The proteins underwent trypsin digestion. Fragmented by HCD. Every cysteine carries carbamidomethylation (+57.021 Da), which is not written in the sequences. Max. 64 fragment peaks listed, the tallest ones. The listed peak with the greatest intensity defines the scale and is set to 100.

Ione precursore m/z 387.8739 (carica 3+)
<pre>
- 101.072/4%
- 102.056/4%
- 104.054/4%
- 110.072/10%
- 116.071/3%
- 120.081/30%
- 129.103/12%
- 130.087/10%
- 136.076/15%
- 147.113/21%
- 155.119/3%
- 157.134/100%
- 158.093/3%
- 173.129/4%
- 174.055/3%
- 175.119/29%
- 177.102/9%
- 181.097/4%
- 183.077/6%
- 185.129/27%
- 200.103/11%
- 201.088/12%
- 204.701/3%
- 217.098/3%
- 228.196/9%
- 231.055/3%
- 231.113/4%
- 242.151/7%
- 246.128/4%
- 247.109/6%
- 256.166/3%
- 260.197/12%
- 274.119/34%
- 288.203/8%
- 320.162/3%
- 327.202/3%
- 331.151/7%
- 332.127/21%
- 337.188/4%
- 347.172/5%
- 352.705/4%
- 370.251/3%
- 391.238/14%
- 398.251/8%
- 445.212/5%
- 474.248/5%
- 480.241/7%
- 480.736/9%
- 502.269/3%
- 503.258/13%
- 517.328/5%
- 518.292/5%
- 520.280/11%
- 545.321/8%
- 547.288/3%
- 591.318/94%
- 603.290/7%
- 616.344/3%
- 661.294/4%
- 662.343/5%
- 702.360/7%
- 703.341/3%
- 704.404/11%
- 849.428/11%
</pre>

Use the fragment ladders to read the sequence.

The precursor is at m/z 387.8739, its charge is 3+, and its neutral mass is 1160.600 Da.

We read the y series from the C-terminus, starting from water plus a proton (19.018):
y1 147.113: +128.095 = K
y2 337.188: +190.075 = W(+3.99)
y3 474.248: +137.060 = H
y4 603.290: +129.042 = E
y5 702.360: +99.070 = V
y6 849.428: +147.068 = F
MH+ minus the last y ion: 312.18 = a gap that this step does not resolve

Result: [gap 312.18]FVEHW(+3.99)K, incomplete where a mass is shown.

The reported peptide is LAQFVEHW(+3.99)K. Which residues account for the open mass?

Gap 312.18 -> LAQ (312.180)
Total: 1160.598 Da calculated, 1160.600 Da from the precursor.

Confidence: 0.90
Identified fragments: 147.113 -> y1, 337.188 -> y2, 474.248 -> y3, 603.290 -> y4, 702.360 -> y5, 849.428 -> y6, 185.129 -> b2, 129.103 -> y1-H2O, 130.087 -> y1-NH3, 320.162 -> y2-NH3, 480.241 -> y7-H2O^2, 480.736 -> y7-NH3^2, 157.134 -> a2, 347.172 -> AQF internal, 101.072 -> Imm-Q, 102.056 -> Imm-E, 110.072 -> Imm-H, 120.081 -> Imm-F